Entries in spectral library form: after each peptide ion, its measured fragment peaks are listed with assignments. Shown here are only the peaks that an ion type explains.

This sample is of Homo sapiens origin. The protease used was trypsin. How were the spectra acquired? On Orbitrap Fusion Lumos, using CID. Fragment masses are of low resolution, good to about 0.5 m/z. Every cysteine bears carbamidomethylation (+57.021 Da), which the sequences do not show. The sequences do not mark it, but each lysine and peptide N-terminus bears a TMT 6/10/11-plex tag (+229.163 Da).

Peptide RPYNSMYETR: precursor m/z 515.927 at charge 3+
[276.2, 33] y2
[424.3, 2] b5 2+
[489.8, 6] b6 2+
[510.1, 9] precursor-H2O 3+
[568.3, 6] y4
[571.4, 13] b7 2+
[635.9, 100] b8 2+
[686.4, 6] b9 2+
[699.4, 2] y5
[786.3, 2] y6
[978.5, 2] b6
How sure: near certain

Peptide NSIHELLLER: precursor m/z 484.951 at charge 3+
[175.1, 7] y1
[304.2, 5] y2
[341.3, 63] b4 2+
[405.8, 100] b5 2+
[417.3, 24] y3
[431.2, 10] b2
[455.3, 49] y7 2+
[462.3, 57] b6 2+
[479.0, 24] precursor-H2O 3+
[516.4, 6] a3
[518.9, 27] b7 2+
[526.3, 6] b3-H2O
[530.3, 40] y4
[531.3, 4] y4 isotope
[544.3, 71] b3
[545.3, 4] b3 isotope
[575.4, 6] b8 2+
[640.0, 11] b9 2+
[643.5, 54] y5
[644.4, 4] y5 isotope
[681.4, 6] b4
[772.5, 52] y6
[773.5, 7] y6 isotope
[909.5, 5] y7
How sure: near certain

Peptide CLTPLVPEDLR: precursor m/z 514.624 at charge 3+
[288.3, 5] y2
[315.3, 55] y5 2+
[364.8, 6] y6 2+
[403.3, 1] y3
[407.8, 24] b5 2+
[457.4, 100] b6 2+
[469.9, 26] y8 2+
[503.5, 2] b2
[505.9, 5] b7 2+
[532.4, 3] y4
[604.4, 16] b3
[605.4, 2] b3 isotope
[629.4, 95] y5
[630.3, 12] y5 isotope
[728.5, 5] y6
[814.5, 25] b5
[815.5, 3] b5 isotope
[913.6, 23] b6
[914.6, 4] b6 isotope
[938.6, 3] y8
How sure: near certain

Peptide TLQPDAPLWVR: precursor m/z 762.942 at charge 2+
[331.3, 12] b1
[444.3, 18] b2
[445.4, 7] b2 isotope
[544.5, 9] a3
[572.4, 48] b3
[573.4, 27] y4
[670.4, 6] y5
[741.5, 100] y6
[784.5, 74] b5
[855.6, 10] b6
[856.5, 13] y7
[953.6, 26] y8
[1065.6, 8] b8
How sure: near certain